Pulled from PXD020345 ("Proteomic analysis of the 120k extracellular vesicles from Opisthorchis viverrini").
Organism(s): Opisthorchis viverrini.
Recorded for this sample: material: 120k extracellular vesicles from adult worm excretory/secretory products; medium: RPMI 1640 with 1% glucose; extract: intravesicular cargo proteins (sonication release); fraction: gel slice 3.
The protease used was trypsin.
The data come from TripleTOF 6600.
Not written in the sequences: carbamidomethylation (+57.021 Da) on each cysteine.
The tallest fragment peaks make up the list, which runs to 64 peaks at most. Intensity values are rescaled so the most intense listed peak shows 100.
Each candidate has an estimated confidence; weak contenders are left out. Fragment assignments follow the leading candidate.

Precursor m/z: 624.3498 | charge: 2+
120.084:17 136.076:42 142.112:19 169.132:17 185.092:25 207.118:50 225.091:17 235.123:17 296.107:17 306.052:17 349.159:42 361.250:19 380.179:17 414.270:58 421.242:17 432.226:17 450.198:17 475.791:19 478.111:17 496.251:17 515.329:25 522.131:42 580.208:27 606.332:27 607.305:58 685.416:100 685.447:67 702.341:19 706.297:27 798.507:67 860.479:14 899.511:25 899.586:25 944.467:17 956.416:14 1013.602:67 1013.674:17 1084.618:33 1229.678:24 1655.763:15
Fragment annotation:
| m/z | ion |
|---|---|
| 414.27 | y4 |
| 515.33 | y5 |
| 685.42 | y7 |
| 798.51 | y8 |
| 899.59 | y9 |
| 1013.60 | y10 |
| 1084.62 | y11 |
| 349.16 | b3 |
| 450.20 | b4 |
| 207.12 | a2 |
| 136.08 | Imm-Y |
Best candidate: YANTIGLTPGLK
ID confidence: 0.99
Chemical formula: C57H94N14O17 | Theoretical neutral mass: 1246.6921 Da | Mass error: -5.7 ppm | Intensity explained: 44% | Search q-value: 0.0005 | Protein match: Glutamate dehydrogenase (T265_01567, A0A075A9C9) | Location: 266-277 | Organism: Opisthorchis viverrini | Observed mass: 1246.685 Da | Residues whose order the peaks leave open: G6-L7, P9-K12